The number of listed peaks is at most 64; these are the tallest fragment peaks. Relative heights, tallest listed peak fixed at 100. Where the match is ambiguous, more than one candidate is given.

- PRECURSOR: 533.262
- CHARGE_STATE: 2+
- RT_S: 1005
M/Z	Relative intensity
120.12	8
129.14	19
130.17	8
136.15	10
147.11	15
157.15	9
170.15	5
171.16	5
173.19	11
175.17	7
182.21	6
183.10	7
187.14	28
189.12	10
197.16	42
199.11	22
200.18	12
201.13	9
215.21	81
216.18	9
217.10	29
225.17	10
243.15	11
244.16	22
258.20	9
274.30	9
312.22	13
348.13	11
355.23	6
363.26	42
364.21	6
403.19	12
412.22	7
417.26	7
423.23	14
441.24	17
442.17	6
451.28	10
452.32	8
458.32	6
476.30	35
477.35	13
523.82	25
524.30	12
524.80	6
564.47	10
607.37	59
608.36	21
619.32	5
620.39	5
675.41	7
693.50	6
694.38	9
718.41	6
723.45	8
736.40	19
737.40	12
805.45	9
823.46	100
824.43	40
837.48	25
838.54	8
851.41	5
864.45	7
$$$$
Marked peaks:
y1: 147.11
y3: 363.26
y4: 476.30
y5: 607.37
y6: 736.40
y7: 823.46
y7++: 412.22
b2: 243.15
y1-H2O: 129.14
y2-H2O: 258.20
y4-H2O: 458.32
y6-H2O: 718.41
y7-H2O: 805.45
b2-H2O: 225.17
b3-H2O: 312.22
b4-H2O: 441.24
a2: 215.21
a6: 675.41
p-H2O++: 524.30
y3 isotope: 364.21
b4-H2O isotope: 442.17
y4 isotope: 477.35
y5 isotope: 608.36
y6 isotope: 737.40
y7 isotope: 824.43
Call: EISEMLSEK
Confidence: 0.99
Modified residues: none | Formula: C44H76N10O18S | Matched intensity: 56% | Bonds covered: 6 of 8 | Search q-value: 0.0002 | Protein: Arginine--tRNA ligase (argS, A9A493) | Species: Nitrosopumilus maritimus | Observed mass: 1064.509 Da | Residues whose order the peaks leave open: E1-I2, S7-E8

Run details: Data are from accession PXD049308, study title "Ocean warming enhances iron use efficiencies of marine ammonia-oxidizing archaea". Species of origin: Nitrosopumilus maritimus SCM1. Enzyme used for proteolysis: trypsin. Mass spectrometer used: Orbitrap Fusion. The fragment scans are low resolution (about ±0.5 m/z).